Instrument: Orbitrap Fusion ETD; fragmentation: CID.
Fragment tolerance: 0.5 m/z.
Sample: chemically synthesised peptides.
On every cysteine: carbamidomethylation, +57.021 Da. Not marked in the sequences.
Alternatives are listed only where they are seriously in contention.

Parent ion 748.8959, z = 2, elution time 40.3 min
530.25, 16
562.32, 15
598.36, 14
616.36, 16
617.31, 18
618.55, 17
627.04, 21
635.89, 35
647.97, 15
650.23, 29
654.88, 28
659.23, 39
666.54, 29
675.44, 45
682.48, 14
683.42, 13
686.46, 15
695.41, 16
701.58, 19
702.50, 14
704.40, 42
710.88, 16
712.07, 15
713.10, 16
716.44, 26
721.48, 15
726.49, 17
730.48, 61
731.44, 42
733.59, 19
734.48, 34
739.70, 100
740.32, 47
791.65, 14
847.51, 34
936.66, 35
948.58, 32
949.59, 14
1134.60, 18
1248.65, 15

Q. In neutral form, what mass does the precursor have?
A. 1495.777 Da, obtained as 2 × (m/z − 1.00728).

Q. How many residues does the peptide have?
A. Number of residues: 13.

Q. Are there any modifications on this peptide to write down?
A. No, nothing to report.

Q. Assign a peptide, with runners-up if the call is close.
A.
* LLPHSSVLTWNTE 90%

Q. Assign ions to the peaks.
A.
* 530.25 = b(5)-H2O
* 617.31 = b(6)-H2O
* 635.89 = y(11)²⁺
* 650.23 = y(5)
* 675.44 = b(12)²⁺
* 716.44 = b(7)-H2O
* 734.48 = b(7)
* 739.70 = prec-H2O²⁺
* 847.51 = b(8)
* 948.58 = b(9)
* 1134.60 = b(10)
* 1248.65 = b(11)

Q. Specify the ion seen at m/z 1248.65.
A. m/z 1248.65 = b(11); the first 11 residues (LLPHSSVLTWN), charge 1+.

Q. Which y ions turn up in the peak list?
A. y5 and y11.

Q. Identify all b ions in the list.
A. b7, b8, b9, b10, b11 and b12.

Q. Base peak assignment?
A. m/z 739.70 = prec-H2O²⁺; the whole peptide after loss of water.